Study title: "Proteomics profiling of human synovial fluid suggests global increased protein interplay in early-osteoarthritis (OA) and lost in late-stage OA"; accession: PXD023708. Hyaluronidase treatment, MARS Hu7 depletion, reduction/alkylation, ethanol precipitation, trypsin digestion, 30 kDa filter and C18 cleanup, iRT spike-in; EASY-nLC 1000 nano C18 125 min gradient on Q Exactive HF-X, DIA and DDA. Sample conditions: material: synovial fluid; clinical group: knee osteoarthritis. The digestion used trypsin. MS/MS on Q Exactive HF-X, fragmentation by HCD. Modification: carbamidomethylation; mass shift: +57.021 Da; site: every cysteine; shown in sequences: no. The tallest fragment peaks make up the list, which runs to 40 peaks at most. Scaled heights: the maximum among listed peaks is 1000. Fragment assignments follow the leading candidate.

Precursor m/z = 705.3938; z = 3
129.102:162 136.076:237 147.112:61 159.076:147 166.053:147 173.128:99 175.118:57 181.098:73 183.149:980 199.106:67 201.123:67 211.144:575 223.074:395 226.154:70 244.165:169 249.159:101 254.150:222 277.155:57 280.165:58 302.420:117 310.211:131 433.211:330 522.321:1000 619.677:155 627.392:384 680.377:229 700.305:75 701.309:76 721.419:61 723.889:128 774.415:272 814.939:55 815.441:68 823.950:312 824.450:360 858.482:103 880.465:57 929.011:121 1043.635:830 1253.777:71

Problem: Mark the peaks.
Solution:
y1+: 147.11
y2+: 244.17
y6+: 721.42
y7+: 858.48
y11++: 680.38
y12++: 723.89
y13++: 774.42
y14++: 823.95
y16++: 929.01
y16+++: 619.68
y1-H2O+: 129.10
y2-H2O+: 226.15
y14-H2O++: 814.94
y14-NH3++: 815.44
internal-PIV: 310.21
imm(Y): 136.08
y14++ isotope: 824.45

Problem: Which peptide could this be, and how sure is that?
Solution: SGIPIVTSPYQIHFTKTPK
Probability correct: 99%